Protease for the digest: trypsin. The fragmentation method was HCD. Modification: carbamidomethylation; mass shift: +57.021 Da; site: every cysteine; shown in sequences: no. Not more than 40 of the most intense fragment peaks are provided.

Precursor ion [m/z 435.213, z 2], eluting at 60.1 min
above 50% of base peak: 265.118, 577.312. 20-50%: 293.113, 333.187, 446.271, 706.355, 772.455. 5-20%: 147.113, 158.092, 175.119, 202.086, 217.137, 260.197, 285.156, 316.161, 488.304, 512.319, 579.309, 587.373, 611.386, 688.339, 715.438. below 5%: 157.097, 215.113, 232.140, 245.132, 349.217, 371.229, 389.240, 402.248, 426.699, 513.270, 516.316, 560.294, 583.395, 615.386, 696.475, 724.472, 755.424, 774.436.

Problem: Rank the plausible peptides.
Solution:
1. YEMITGR	very strong

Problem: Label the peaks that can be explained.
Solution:
- 158.092: y1-NH3
- 175.119: y1
- 215.113: y2-NH3
- 217.137: MI-CO internal
- 232.140: y2
- 245.132: MI internal
- 265.118: a2
- 293.113: b2
- 316.161: y3-NH3
- 333.187: y3
- 426.699: p-NH3^2+
- 446.271: y4
- 577.312: y5
- 688.339: y6-H2O
- 706.355: y6

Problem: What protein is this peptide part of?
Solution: Tetratricopeptide repeat protein (B9G79_14350, A0A1Z3NB19, Bdellovibrio bacteriovorus), residues 465 to 471; it is shared, with other genes numbering 2.

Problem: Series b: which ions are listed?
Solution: b2.

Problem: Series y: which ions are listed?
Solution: y1, y2, y3, y4, y5 and y6.